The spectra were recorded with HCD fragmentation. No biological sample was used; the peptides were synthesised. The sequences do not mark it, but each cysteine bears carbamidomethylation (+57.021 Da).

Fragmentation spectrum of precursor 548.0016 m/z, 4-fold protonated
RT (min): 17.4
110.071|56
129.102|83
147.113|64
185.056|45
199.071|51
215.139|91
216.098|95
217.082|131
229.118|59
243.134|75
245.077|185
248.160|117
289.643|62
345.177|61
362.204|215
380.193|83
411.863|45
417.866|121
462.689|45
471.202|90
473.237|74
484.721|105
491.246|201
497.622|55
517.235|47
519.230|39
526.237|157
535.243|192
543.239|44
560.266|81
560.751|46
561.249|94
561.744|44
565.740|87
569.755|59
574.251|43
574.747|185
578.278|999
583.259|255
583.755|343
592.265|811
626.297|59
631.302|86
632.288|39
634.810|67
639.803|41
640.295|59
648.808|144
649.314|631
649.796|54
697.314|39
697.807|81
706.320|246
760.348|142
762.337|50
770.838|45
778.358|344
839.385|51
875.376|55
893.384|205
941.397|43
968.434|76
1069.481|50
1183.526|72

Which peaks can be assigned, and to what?
* 147.113 = y1+
* 248.160 = y2+
* 362.204 = y3+
* 491.246 = y4+
* 578.278 = y5+
* 289.643 = y5++
* 649.314 = y6+
* 778.358 = y7+
* 893.384 = y8+
* 243.134 = b2+
* 380.193 = b3+
* 839.385 = b7+
* 968.434 = b8+
* 484.721 = b8++
* 1069.481 = b9+
* 535.243 = b9++
* 1183.526 = b10+
* 592.265 = b10++
* 648.808 = b11++
* 706.320 = b12++
* 770.838 = b13++
* 129.102 = y1-H2O+
* 345.177 = y3-NH3+
* 473.237 = y4-H2O+
* 560.266 = y5-H2O+
* 561.249 = y5-NH3+
* 631.302 = y6-H2O+
* 632.288 = y6-NH3+
* 760.348 = y7-H2O+
* 875.376 = y8-H2O+
* 526.237 = b9-H2O++
* 583.259 = b10-H2O++
* 583.755 = b10-NH3++
* 639.803 = b11-H2O++
* 640.295 = b11-NH3++
* 697.314 = b12-H2O++
* 697.807 = b12-NH3++
* 215.139 = a2+
* 199.071 = internal SE-H2O
* 216.098 = internal TN
* 217.082 = internal SE
* 229.118 = internal ID
* 245.077 = internal DE
* 110.071 = Imm-H

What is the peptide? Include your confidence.
LEHKDSEETNIDEASENTK
Reliability: very strong

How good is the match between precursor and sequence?
Computed m/z 548.0015, giving +0.2 ppm error.

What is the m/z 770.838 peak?
m/z: 770.838 | Ion: b13++ | Description: the first 13 residues (LEHKDSEETNIDE), charge 2+

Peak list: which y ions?
y1, y2, y3, y4, y5, y6, y7 and y8.